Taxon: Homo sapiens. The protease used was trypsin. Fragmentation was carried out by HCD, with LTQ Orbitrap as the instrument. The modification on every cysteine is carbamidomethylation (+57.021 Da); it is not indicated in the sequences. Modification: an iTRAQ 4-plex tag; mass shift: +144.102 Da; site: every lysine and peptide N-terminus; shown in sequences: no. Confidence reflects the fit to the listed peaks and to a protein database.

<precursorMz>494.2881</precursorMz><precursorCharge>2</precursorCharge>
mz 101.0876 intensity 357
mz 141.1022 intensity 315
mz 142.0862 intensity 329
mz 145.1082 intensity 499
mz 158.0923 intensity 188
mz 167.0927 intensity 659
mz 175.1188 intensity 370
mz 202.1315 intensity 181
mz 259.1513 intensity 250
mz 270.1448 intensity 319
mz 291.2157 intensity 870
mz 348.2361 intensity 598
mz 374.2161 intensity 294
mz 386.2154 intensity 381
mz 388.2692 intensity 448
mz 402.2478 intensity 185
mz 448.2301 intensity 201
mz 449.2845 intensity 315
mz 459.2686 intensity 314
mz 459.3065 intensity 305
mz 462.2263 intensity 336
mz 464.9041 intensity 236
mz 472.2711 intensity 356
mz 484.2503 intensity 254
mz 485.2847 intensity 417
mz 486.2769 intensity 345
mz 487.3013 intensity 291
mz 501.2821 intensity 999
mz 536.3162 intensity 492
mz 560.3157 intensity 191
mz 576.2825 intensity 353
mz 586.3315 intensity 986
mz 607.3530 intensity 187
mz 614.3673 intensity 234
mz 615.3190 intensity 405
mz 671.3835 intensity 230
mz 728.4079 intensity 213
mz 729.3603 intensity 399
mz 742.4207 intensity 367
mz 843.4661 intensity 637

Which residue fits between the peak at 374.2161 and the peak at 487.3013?
The difference is 113.0852, which corresponds to leucine or isoleucine (L/I), residue mass 113.0841.

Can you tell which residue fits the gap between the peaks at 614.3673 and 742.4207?
The match is glutamine (Q): gap 128.0534, residue mass 128.0586.

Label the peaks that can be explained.
y1: 175.1188
y4: 501.2821
y5: 614.3673
y6: 742.4207
b2: 374.2161
b3: 487.3013
y1-NH3: 158.0923
y3-H2O: 386.2154
y4-NH3: 484.2503
a3: 459.3065
prec-H2O++: 485.2847
whole tag: 145.1082

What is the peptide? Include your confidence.
1) TQIPTQR, 95%

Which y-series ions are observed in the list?
y1, y4, y5 and y6.

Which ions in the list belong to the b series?
b2 and b3.